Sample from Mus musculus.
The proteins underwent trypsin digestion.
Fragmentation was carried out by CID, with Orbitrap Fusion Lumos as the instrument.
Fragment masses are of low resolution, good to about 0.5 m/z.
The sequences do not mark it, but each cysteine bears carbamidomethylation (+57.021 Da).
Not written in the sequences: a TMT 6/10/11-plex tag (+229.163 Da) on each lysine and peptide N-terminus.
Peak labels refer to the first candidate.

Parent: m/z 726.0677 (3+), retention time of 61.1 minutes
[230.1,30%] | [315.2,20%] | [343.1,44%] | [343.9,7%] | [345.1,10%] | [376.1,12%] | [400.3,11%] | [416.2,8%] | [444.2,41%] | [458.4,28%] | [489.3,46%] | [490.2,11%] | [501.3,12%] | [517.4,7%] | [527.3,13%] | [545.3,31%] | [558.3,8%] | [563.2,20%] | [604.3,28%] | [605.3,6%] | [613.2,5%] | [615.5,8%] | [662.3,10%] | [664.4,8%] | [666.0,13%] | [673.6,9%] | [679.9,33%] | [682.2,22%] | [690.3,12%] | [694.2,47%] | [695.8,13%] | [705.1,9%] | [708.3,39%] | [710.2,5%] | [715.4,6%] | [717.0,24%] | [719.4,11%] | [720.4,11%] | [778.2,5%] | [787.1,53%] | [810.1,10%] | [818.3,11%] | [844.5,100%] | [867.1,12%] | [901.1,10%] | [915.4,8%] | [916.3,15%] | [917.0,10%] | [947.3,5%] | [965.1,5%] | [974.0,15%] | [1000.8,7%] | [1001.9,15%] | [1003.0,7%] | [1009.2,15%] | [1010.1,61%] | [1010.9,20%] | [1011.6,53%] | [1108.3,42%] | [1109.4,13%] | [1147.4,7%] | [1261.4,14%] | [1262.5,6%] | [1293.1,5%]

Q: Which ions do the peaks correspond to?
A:
b(1)	345.1
y(1)	376.1
a(2)	416.2
b(2)	444.2
b(4)^2	458.4
y(2)	489.3
y(2)+i	490.2
b(3)	558.3
y(3)	604.3
y(3)+i	605.3
b(7)^2	615.5
b(8)^2	679.9
y(4)	719.4
b(10)^2	787.1
y(10)^2	810.1
y(5)	818.3
b(11)^2	844.5
y(11)^2	867.1
b(12)^2	901.1
b(4)	915.4
y(12)^2	916.3
y(6)	947.3
y(9)	1261.4
y(9)+i	1262.5

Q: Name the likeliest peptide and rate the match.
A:
- DVNKPGCEVDDLK: very strong